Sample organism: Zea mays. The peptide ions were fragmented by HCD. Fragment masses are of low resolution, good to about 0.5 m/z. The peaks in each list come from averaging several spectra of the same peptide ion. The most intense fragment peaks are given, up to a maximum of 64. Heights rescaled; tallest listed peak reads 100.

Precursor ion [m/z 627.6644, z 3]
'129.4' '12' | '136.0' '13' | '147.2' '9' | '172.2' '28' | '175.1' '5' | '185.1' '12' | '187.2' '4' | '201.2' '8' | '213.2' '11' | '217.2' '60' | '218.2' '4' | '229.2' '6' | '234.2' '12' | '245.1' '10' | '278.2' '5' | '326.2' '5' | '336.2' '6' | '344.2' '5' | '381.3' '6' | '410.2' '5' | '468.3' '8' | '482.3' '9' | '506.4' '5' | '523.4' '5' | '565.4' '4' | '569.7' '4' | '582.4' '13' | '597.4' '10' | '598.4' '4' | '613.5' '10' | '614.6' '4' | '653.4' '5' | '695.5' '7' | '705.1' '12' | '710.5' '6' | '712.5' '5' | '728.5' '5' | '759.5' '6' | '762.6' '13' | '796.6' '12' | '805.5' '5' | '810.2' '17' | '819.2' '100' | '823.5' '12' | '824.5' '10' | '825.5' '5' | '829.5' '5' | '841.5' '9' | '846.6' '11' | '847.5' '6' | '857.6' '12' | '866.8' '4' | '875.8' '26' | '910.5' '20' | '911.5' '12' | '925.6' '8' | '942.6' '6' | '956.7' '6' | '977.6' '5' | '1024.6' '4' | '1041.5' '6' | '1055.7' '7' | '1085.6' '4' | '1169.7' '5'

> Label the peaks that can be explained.
147.2	y1 +K
234.2	y2 +S
381.3	y3 +F
468.3	y4 +S
582.4	y5 +N
695.5	y6 +I
796.6	y7 +T
925.6	y8 +E
1024.6	y9 +V
705.1	y12 2+ +RVE
762.6	y13 2+ +D
819.2	y14 2+ +I
875.8	y15 2+ +I
245.1	b2 +MI
728.5	b6
857.6	b7 +E
956.7	b8 +V
1085.6	b9 +E
565.4	y5-NH3
810.2	y14-H2O 2+
710.5	b6-H2O
217.2	a2
829.5	a7

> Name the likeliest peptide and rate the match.
1. MIIDRVEVETINSFSK (prob. 99%)